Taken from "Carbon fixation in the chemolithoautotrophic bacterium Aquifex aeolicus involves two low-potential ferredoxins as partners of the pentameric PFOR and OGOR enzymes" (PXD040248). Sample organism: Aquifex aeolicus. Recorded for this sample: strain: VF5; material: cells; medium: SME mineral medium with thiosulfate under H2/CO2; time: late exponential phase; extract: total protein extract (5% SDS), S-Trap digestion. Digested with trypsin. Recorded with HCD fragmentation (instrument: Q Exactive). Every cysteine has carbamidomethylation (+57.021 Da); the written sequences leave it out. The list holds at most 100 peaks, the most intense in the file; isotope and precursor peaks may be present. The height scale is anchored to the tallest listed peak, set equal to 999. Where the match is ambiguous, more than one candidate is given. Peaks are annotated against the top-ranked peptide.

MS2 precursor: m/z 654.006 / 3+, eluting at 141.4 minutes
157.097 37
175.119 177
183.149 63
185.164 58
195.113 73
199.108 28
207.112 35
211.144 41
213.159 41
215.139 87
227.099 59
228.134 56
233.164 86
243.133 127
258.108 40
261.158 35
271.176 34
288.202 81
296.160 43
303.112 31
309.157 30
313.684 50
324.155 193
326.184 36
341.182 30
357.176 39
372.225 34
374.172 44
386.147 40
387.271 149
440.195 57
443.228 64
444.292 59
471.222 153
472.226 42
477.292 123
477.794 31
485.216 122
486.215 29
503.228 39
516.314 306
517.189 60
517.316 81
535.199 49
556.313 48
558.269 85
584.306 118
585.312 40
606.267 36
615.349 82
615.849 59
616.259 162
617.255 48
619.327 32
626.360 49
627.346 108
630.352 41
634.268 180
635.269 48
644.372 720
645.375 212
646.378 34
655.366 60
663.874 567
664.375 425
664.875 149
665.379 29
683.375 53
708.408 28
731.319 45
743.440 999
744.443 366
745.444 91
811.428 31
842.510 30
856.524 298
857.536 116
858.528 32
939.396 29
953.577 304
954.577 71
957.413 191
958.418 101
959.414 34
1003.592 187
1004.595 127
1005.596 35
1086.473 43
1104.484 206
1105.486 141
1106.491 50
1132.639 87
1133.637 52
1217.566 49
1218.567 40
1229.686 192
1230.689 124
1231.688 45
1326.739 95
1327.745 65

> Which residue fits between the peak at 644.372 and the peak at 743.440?
Delta = 99.068; match: valine (V) (residue mass 99.068).

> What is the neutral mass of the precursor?
Result 1958.996 Da; calc: (m/z − 1.00728) × 3.

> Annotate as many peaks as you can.
175.119 y_1, 288.202 y_2, 387.271 y_3, 516.314 y_4, 644.372 y_5, 743.440 y_6, 372.225 y_6++, 856.524 y_7, 1003.592 y_8, 1132.639 y_9, 1229.686 y_10, 615.349 y_10++, 1326.739 y_11, 663.874 y_11++, 157.097 b_2, 503.228 b_6, 634.268 b_7, 731.319 b_8, 957.413 b_10, 1104.484 b_11, 1217.566 b_12, 271.176 y_2-NH3, 626.360 y_5-H2O, 627.346 y_5-NH3, 313.684 y_5-H2O++, 485.216 b_6-H2O, 616.259 b_7-H2O, 939.396 b_10-H2O, 1086.473 b_11-H2O, 185.164 IV-CO internal, 195.113 PP internal, 213.159 IV internal, 228.134 VQ internal, 233.164 FI-CO internal, 258.108 QE internal, 261.158 FI internal, 303.112 GGGM internal, 324.155 PPE internal, 357.176 VQE internal, 374.172 PEF internal, 471.222 PPEF internal, 584.306 PPEFI internal, 683.375 PPEFIV internal, 472.226 PPEF internal isotope, 486.215 b_6-H2O isotope, 517.316 y_4 isotope, 585.312 PPEFI internal isotope, 615.849 y_10++ isotope, 635.269 b_7 isotope, 645.375 y_5 isotope, 646.378 y_5 2nd isotope, 664.375 y_11++ isotope, 664.875 y_11++ 2nd isotope, 665.379 y_11++ 3rd isotope, 744.443 y_6 isotope, 745.444 y_6 2nd isotope, 958.418 b_10 isotope, 959.414 b_10 2nd isotope, 1004.595 y_8 isotope, 1005.596 y_8 2nd isotope, 1105.486 b_11 isotope, 1106.491 b_11 2nd isotope, 1133.637 y_9 isotope, 1218.567 b_12 isotope, 1230.689 y_10 isotope, 1231.688 y_10 2nd isotope, 1327.745 y_11 isotope

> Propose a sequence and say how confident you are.
1) VGGGMTMPPEFIVQEVLR	0.99

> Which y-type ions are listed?
y1, y2, y3, y4, y5, y6, y7, y8, y9, y10 and y11.